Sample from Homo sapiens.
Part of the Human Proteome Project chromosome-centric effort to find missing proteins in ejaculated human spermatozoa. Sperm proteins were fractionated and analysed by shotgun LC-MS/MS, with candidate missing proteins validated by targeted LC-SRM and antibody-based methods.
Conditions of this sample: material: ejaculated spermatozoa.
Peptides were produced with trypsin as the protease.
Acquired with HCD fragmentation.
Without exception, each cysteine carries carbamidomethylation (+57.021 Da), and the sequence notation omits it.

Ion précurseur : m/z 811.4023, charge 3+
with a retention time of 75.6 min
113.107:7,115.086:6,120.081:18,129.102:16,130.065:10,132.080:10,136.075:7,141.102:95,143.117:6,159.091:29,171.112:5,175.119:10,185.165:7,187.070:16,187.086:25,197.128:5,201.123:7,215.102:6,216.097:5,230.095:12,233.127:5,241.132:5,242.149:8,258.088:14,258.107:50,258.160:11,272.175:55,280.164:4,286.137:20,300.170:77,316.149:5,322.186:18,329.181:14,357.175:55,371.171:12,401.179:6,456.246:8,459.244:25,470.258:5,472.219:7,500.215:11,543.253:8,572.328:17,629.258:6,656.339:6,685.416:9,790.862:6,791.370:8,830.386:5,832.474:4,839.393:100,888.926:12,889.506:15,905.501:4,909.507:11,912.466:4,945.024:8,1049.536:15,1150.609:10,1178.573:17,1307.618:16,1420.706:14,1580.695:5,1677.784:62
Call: IWVDAAVPCLEECGFLLHFR, probability 0.99
Theoretical neutral mass: 2431.1817 Da; Error: +1.4 ppm; Share of listed intensity explained: 72%; Cleavages seen: 15 of 19; Organism: Homo sapiens; Stretches of unproven order: I1-W2, V3-A6
Peaks accounted for:
113.107:7 "unassigned",115.086:6 "unassigned",120.081:18 "imm(F)",129.102:16 "unassigned",130.065:10 "unassigned",132.080:10 "unassigned",136.075:7 "unassigned",141.102:95 "unassigned",143.117:6 "AV-CO internal",159.091:29 "imm(W)",171.112:5 "AV internal",175.119:10 "y1",185.165:7 "unassigned",187.070:16 "DA internal",187.086:25 "unassigned",197.128:5 "VP internal",201.123:7 "unassigned",215.102:6 "VD internal",216.097:5 "unassigned",230.095:12 "PC-CO internal",233.127:5 "unassigned",241.132:5 "unassigned",242.149:8 "AAV internal",258.088:14 "PC internal",258.107:50 "DAA internal",258.160:11 "unassigned",272.175:55 "a2",280.164:4 "unassigned",286.137:20 "VDA internal",300.170:77 "b2",316.149:5 "unassigned",322.186:18 "y2",329.181:14 "unassigned",357.175:55 "VDAA internal",371.171:12 "PCL internal",401.179:6 "WVD internal",456.246:8 "unassigned",459.244:25 "y3",470.258:5 "unassigned",472.219:7 "WVDA internal",500.215:11 "PCLE internal",543.253:8 "unassigned",572.328:17 "y4",629.258:6 "PCLEE internal",656.339:6 "b6",685.416:9 "y5",790.862:6 "y12++",791.370:8 "y12++ 13C",830.386:5 "y13-H2O++",832.474:4 "y6",839.393:100 "y13++",888.926:12 "y14++",889.506:15 "y7",905.501:4 "unassigned",909.507:11 "unassigned",912.466:4 "unassigned",945.024:8 "unassigned",1049.536:15 "y8",1150.609:10 "unassigned",1178.573:17 "y9",1307.618:16 "y10",1420.706:14 "y11",1580.695:5 "unassigned",1677.784:62 "y13"